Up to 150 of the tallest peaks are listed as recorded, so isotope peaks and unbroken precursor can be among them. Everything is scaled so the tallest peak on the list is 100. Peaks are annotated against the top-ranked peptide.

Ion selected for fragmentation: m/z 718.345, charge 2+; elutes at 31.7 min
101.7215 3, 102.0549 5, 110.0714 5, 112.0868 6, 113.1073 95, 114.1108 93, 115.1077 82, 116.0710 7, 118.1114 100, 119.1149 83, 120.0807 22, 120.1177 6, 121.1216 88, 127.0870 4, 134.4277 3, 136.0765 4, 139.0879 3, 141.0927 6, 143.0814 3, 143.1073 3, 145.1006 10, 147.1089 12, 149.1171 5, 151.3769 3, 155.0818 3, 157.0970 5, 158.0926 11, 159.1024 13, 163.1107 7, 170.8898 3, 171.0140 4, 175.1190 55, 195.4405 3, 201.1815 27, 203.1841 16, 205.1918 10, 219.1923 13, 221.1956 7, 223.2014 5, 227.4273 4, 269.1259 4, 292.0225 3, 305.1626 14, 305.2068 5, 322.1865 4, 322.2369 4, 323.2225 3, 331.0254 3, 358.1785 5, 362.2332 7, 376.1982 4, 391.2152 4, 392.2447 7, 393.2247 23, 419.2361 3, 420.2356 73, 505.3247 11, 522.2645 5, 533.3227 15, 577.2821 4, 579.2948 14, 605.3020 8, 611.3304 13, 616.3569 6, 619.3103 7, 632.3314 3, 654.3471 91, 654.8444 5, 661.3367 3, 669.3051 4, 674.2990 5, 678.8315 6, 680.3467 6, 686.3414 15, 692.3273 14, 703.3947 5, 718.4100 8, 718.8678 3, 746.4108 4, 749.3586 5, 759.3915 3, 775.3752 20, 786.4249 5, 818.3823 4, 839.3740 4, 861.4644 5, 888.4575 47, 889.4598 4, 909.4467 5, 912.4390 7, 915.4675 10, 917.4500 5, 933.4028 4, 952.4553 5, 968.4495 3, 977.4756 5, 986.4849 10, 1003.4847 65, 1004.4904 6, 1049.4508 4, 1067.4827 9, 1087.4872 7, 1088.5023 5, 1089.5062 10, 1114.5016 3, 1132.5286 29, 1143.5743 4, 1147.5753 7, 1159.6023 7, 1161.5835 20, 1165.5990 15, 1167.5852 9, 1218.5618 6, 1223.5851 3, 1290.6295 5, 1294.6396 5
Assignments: 102.0549 = imm E, 112.0868 = imm R-17, 113.1073 = reporter, 114.1108 = reporter, 115.1077 = reporter, 118.1114 = reporter, 119.1149 = reporter, 120.1177 = reporter, 121.1216 = reporter, 158.0926 = y1-17, 175.1190 = y1, 305.1626 = y2-17, 322.1865 = y2, 376.1982 = y3-17, 392.2447 = a1, 393.2247 = y3, 420.2356 = b1, 505.3247 = a2, 522.2645 = y4, 533.3227 = b2, 605.3020 = y5-64, 616.3569 = b3-64, 669.3051 = y5, 680.3467 = b3, 686.3414 = parent-64^2+, 703.3947 = b4-64, 839.3740 = y7-64, 952.4553 = y8-64, 1114.5016 = b7
Match: [iTRAQ8plex]-DLM[Oxidation]SM[Oxidation]EAFR
Confidence: 99%
Alternatives: nothing close
Protein: Galactokinase (GALK1, A0A8C2RBT0)
Protein positions: 307-315
Precursor neutral mass: 1434.675 Da

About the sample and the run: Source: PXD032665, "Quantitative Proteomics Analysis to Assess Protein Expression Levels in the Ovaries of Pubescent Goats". The sample was prepared from Capra hircus. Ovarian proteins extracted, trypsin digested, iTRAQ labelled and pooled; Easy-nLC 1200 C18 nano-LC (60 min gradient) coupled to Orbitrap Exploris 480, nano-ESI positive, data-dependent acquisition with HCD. Sample details: strain: Anhui white goat; material: ovary; itraq mix: prepubertal and pubertal ovaries. Proteins were proteolysed with trypsin.